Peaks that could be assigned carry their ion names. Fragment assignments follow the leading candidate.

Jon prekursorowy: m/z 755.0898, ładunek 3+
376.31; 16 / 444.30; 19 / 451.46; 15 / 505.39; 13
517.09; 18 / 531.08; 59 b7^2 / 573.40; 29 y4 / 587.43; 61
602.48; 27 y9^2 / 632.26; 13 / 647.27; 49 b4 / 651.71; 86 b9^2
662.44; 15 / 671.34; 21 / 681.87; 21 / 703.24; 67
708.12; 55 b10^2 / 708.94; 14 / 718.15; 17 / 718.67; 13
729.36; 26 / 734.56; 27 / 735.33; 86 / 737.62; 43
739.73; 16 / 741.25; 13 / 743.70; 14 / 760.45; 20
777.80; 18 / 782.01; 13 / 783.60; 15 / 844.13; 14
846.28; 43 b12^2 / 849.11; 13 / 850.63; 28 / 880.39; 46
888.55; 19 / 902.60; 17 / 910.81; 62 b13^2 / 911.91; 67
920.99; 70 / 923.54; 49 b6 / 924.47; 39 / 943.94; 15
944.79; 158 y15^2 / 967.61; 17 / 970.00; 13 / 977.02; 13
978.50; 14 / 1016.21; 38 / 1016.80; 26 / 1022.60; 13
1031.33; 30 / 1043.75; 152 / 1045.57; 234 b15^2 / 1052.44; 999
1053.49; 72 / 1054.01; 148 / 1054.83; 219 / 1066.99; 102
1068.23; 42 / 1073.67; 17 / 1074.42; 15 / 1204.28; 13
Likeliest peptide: [TMTpro]-AEAAIYHLQLFEELRR (prob. 99%)
Modifications: a TMTpro tag on the N-terminus | Formula: C97[13C]7H164N26[15N]2O28 | Calculated mass: 2262.2445 Da | Mass error: +1.3 ppm | Share of listed intensity explained: 23% | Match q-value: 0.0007 | Protein match: Pyruvate kinase PKM (Pkm, P52480) | Protein's organism: Mus musculus | Observed mass: 2262.248 Da | Order not fixed by the main ion series: E2-A4, I5-Y6, L8-Q9, F11-E12, L14-R15

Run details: Sample source (organism): Mus musculus. Cleaved with trypsin. Setup: Orbitrap Eclipse, CID. Fragment tolerance: 0.5 m/z.